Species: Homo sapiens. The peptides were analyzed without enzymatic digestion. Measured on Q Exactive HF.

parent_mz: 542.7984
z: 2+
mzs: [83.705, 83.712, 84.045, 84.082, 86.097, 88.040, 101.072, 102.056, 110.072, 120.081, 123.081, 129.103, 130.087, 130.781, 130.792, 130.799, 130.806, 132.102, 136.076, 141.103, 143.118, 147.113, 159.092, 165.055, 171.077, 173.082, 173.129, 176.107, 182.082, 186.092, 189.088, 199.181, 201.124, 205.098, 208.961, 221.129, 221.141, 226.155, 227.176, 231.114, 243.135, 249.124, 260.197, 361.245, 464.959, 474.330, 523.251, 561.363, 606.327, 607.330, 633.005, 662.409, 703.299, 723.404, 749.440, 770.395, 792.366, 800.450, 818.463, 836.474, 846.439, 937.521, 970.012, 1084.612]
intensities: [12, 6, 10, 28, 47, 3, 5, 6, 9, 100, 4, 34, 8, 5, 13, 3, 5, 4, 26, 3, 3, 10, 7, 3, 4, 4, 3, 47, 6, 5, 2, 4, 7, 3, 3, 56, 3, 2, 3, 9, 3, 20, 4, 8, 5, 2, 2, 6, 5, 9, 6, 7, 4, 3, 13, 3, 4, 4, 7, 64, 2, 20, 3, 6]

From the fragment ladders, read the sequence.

Precursor neutral mass is 1083.582 Da (m/z 542.7984, charge state 2+).

y ladder from the C-terminus, baseline water + proton = 19.018:
y1 147.113: +128.095 = K
y2 260.197: +113.084 = L/I
y3 361.245: +101.048 = T
y4 474.330: +113.085 = L/I
y5 561.363: +87.033 = S
y6 662.409: +101.046 = T
y7 749.440: +87.031 = S
y8 836.474: +87.034 = S
y9 937.521: +101.047 = T
Last y ion to MH+: 147.07 = F

The match is FTSSTSLTLK (calculated mass 1083.581 Da). These steps cannot tell L from I.

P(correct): 0.99
Ion assignments:
mz,ion
84.082,immonium K-NH3
86.097,immonium L/I
120.081,immonium F
129.103,y1-H2O
130.087,y1-NH3
147.113,y1
171.077,internal TS-H2O
173.129,internal SL-CO
189.088,internal TS
201.124,internal SL
221.129,a2
231.114,b2-H2O
249.124,b2
260.197,y2
361.245,y3
474.330,y4
561.363,y5
662.409,y6
749.440,y7
818.463,y8-H2O
836.474,y8
937.521,y9